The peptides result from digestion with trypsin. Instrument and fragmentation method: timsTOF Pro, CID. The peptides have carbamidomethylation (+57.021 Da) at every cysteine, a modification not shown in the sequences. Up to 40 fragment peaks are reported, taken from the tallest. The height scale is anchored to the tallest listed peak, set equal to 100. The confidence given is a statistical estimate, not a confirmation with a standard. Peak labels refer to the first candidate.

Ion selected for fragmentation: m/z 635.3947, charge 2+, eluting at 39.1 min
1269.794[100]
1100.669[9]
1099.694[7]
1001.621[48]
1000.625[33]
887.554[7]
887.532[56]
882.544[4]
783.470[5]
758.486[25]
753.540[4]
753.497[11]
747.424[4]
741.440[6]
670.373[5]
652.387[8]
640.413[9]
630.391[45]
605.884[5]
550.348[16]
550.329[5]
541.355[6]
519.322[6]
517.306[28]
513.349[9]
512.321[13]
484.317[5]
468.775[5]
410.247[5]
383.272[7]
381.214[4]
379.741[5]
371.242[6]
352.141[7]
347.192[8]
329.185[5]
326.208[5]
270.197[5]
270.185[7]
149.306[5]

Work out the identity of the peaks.
517.306 [y5], 630.391 [y6], 758.486 [y7], 887.532 [y8], 1000.625 [y9], 1099.694 [y10], 550.348 [y10++], 270.185 [b3], 383.272 [b4], 640.413 [b6], 753.497 [b7], 329.185 [y3-H2O], 1269.794 [p], 484.317 [int. LEKI]

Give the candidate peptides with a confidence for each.
GIVLEKIGIEAK 99%